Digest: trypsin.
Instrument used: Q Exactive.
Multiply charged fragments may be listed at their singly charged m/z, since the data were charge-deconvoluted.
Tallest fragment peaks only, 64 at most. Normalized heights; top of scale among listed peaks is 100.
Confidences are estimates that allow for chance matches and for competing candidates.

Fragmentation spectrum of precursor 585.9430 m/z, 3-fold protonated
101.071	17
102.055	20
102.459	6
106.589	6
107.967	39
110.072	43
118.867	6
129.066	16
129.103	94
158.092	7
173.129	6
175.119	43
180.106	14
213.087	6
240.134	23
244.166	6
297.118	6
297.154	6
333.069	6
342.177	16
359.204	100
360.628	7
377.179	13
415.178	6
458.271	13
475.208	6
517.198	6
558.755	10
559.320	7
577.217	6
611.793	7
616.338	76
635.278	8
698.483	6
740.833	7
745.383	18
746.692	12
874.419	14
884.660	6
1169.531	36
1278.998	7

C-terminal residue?
R, that is, arginine.

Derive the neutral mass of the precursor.
1754.807 Da, obtained as 3 × (m/z − 1.00728).

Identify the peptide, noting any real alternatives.
EKEEHTQEEGTVPSR 99%

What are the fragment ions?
[(359.20, "y3"), (616.34, "y6"), (110.07, "H immonium"), (175.12, "y1"), (240.13, "b2-H2O"), (102.06, "a1"), (745.38, "y7"), (101.07, "Q immonium"), (342.18, "y3-NH3"), (180.11, "y3^2"), (874.42, "y8"), (458.27, "y4"), (635.28, "b5-H2O"), (158.09, "y1-NH3"), (559.32, "y5"), (611.79, "y11-H2O^2"), (740.83, "y13-H2O^2")]

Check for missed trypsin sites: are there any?
Missed after K2; count 1.

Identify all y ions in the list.
y1, y3, y4, y5, y6, y7 and y8.